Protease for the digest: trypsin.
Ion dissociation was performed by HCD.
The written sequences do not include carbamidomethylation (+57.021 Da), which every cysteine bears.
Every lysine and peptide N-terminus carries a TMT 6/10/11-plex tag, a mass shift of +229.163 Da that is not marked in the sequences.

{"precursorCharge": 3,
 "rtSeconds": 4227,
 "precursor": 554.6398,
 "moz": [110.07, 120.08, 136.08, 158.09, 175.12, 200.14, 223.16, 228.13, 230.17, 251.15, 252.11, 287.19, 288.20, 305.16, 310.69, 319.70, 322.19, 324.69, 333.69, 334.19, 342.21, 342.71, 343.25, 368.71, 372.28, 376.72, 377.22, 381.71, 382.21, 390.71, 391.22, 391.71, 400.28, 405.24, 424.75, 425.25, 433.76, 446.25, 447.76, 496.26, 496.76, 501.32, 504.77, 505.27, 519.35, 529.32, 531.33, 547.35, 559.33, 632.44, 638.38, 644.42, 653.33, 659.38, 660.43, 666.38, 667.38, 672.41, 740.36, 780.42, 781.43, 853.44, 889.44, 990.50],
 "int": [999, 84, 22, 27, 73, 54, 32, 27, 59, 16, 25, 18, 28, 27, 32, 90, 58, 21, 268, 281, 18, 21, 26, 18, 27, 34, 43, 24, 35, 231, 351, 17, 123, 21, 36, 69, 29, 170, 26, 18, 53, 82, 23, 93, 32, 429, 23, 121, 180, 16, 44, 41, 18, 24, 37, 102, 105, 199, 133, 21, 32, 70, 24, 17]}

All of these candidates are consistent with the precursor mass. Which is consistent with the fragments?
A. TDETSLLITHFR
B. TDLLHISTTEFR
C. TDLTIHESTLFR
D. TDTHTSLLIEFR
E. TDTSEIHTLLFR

TDLLHISTTEFR, labeled B.

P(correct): 99%
Fragment annotation: 110.07 [imm. H], 120.08 [imm. F], 158.09 [y1-NH3], 175.12 [y1], 230.17 [cleaved tag], 305.16 [y2-NH3], 322.19 [y2], 342.21 [DLL internal], 405.24 [b5++], 446.25 [b2], 531.33 [a3], 559.33 [b3], 644.42 [a4], 653.33 [y5], 672.41 [b4], 740.36 [y6], 853.44 [y7], 990.50 [y8]